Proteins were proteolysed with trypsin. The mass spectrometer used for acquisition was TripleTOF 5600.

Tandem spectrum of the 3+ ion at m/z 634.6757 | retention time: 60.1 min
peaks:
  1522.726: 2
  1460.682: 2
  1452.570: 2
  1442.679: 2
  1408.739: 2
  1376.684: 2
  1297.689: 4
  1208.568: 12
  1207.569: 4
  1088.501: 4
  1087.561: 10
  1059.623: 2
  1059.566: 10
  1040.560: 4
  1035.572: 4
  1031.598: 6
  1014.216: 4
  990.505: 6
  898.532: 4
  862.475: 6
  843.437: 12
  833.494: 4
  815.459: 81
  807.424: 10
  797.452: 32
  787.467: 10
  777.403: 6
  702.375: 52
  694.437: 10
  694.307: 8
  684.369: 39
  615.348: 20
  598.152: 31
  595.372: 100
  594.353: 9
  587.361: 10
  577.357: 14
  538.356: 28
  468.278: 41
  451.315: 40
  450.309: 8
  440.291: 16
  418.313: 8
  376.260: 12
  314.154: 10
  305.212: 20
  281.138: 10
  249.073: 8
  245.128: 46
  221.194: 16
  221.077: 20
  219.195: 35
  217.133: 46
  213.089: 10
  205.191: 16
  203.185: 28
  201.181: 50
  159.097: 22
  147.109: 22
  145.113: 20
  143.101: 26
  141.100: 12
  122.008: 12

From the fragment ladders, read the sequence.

The precursor m/z of 634.6757 at charge 3+ translates to a neutral mass of 1901.005 Da.

y series | from C-terminus | start H2O + H+ (19.018):
y1 451.315: +432.297 = K(+304.21)
y2 538.356: +87.041 = S
y3 595.372: +57.016 = G
y4 694.437: +99.065 = V
y5 843.437: +149.000 = C(+45.99)
y6 990.505: +147.068 = F
y7 1087.561: +97.056 = P
Difference between MH+ and the last y ion: 814.45 = a gap of unknown composition

Take a proton (1.007) as the start and read the b series from the N-terminus:
b1 468.278: +467.271 = Y with the terminal +304.21
b2 615.348: +147.070 = F
b3 702.375: +87.027 = S
b4 815.459: +113.084 = L/I
b6 1059.566: +244.107 = perhaps F + P, or L/I + M, or M(+15.99) + P (order unknown)
b7 1208.568: +149.002 = C(+45.99)

Matched peptide: [iTRAQ8plex]-YFSLPFC[Methylthio]VGSK[iTRAQ8plex]. Calculated mass: 1901.004 Da. Note that the steps do not separate L from I.

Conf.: secure, 99%
Interpreted peaks: 595.372 [y3], 815.459 [b4], 702.375 [b3], 217.133 [PF-CO internal], 245.128 [PF internal], 468.278 [b1], 451.315 [y1], 684.369 [b3-H2O], 797.452 [b4-H2O], 538.356 [y2], 615.348 [b2], 221.077 [C[Methylthio]V-CO internal], 305.212 [cleaved tag], 577.357 [y3-H2O], 843.437 [y5], 1208.568 [b7], 787.467 [a4], 694.437 [y4], 1059.566 [b6], 587.361 [a2], 1087.561 [y7], 249.073 [C[Methylthio]V internal], 990.505 [y6]